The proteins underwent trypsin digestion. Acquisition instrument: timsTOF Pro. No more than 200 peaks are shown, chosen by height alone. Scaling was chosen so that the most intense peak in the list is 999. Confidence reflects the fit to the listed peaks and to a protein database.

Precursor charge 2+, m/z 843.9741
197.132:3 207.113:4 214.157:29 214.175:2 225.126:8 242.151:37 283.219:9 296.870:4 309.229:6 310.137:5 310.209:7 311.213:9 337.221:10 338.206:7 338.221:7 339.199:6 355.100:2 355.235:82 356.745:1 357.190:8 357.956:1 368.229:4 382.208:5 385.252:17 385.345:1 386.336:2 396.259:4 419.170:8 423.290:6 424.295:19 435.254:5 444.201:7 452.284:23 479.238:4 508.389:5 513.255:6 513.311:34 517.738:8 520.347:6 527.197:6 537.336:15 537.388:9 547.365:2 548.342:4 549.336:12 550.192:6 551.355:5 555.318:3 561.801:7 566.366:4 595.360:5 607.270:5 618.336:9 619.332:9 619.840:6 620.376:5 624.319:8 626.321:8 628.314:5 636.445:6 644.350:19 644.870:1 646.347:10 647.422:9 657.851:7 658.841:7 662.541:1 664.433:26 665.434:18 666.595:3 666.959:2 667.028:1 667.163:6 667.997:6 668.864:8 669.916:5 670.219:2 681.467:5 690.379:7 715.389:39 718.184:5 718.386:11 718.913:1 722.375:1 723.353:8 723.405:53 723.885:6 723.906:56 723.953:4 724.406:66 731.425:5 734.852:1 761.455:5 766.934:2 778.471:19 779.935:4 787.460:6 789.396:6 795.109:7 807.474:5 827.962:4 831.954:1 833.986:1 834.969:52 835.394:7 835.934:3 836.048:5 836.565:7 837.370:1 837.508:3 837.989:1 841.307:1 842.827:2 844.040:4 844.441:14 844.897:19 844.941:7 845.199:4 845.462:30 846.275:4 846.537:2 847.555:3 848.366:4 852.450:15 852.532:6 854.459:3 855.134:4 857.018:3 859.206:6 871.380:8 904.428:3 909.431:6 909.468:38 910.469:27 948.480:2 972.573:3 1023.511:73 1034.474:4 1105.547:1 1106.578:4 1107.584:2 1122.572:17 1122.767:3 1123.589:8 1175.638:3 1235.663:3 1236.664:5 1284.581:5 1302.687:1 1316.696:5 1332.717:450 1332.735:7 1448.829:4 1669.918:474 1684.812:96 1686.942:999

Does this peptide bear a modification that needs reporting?
No reportable modification.

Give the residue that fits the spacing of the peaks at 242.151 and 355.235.
Subtraction gives 113.084, which matches the residue mass of leucine or isoleucine (L/I) (113.084).

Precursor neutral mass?
First m/z − 1.00728, then × 2: 1685.934 Da.

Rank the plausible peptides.
1) QILPIVNGHAMQPLR (confidence 0.99)

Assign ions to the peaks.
[(214.16, "a2"), (225.13, "b2-NH3"), (242.15, "b2"), (310.21, "internal-PIV"), (337.22, "b3-H2O"), (338.21, "b3-NH3"), (339.20, "internal-QPL"), (355.24, "b3"), (368.23, "y3-NH3"), (385.25, "y3"), (435.25, "b4-NH3"), (452.28, "b4"), (513.31, "y4"), (547.37, "b5-H2O"), (548.34, "b5-NH3"), (561.80, "y10²⁺"), (618.34, "y11²⁺"), (636.45, "a6"), (644.35, "y5"), (647.42, "b6-NH3"), (664.43, "b6"), (665.43, "b6 iso1"), (715.39, "y6"), (723.41, "y13²⁺"), (723.91, "y13²⁺ iso1"), (724.41, "y13²⁺ iso2"), (761.46, "b7-NH3"), (778.47, "b7"), (779.94, "y14²⁺"), (834.97, "parent-H2O²⁺"), (852.45, "y7"), (909.47, "y8"), (910.47, "y8 iso1"), (972.57, "b9"), (1023.51, "y9"), (1105.55, "y10-NH3"), (1122.57, "y10"), (1235.66, "y11"), (1236.66, "y11 iso1"), (1302.69, "b12"), (1332.72, "y12"), (1686.94, "parent")]

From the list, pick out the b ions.
b2, b3, b4, b6, b7, b9 and b12.

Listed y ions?
y3, y4, y5, y6, y7, y8, y9, y10, y11, y12, y13 and y14.

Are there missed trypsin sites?
Zero missed sites.

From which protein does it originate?
Uncharacterized protein (Amuc_0464, B2UNJ0), residues 113 to 127.